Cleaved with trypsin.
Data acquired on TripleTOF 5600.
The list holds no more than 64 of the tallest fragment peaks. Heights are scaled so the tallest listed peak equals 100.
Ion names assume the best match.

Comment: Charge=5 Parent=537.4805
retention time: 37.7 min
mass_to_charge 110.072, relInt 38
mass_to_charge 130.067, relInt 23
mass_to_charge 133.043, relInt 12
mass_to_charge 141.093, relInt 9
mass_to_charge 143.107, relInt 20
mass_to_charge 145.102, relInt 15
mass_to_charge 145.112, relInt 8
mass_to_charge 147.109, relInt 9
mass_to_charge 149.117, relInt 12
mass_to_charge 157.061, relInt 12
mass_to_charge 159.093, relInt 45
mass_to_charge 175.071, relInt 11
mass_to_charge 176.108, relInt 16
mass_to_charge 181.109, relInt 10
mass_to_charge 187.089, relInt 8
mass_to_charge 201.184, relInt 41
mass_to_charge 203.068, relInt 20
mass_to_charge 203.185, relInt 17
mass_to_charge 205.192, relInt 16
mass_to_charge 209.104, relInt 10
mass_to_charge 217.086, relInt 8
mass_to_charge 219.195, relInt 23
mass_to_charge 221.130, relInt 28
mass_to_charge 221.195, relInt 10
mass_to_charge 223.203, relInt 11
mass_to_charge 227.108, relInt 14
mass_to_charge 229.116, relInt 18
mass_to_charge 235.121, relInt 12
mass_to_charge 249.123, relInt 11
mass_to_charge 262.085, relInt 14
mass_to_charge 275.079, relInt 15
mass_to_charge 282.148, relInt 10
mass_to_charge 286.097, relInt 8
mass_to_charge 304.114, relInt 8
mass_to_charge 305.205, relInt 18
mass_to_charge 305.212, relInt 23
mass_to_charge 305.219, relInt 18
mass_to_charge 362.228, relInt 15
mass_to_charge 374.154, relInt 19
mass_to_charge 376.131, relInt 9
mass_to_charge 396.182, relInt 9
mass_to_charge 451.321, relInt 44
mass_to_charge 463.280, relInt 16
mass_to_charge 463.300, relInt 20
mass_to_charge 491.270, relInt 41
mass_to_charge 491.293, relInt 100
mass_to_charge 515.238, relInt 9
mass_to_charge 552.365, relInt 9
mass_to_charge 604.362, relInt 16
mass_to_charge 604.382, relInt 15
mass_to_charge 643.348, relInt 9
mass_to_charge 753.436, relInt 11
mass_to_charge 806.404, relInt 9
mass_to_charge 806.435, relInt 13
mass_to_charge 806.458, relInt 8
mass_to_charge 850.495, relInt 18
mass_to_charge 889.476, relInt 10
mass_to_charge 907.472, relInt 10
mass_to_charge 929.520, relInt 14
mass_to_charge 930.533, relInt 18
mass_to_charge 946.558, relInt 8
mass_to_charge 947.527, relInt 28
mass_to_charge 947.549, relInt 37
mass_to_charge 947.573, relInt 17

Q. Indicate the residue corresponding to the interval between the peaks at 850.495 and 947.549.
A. The separation is 97.054, consistent with proline (P) at residue mass 97.053.

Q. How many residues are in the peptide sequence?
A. Length: 18 residues.

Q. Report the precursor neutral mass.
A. In daltons, 2682.366, from (m/z − 1.00728) × 5.

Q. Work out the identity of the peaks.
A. imm. H at 110.072; imm. C(cam) at 133.043; imm. W at 159.093; int SDT at 304.114; whole tag at 305.212; int TC[Carbamidomethyl]N at 376.131; y1 at 451.321; a1 at 463.300; b1 at 491.293; y2 at 552.365; b2 at 604.382; y4 at 753.436; y12-H2O 2+ at 806.404; b4 at 806.435; y5 at 850.495; b5-H2O at 889.476; b5 at 907.472; y6-NH3 at 930.533; y6 at 947.549

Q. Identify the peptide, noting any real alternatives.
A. [iTRAQ8plex]-WLSDTFTC[Carbamidomethyl]NVAHPPSNTK[iTRAQ8plex]
Confidence in the match: 0.99

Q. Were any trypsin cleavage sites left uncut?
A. Zero missed sites.

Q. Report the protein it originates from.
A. IgG constant region (A0A291NHF4), residues 106 to 123 (shared; other genes: 13).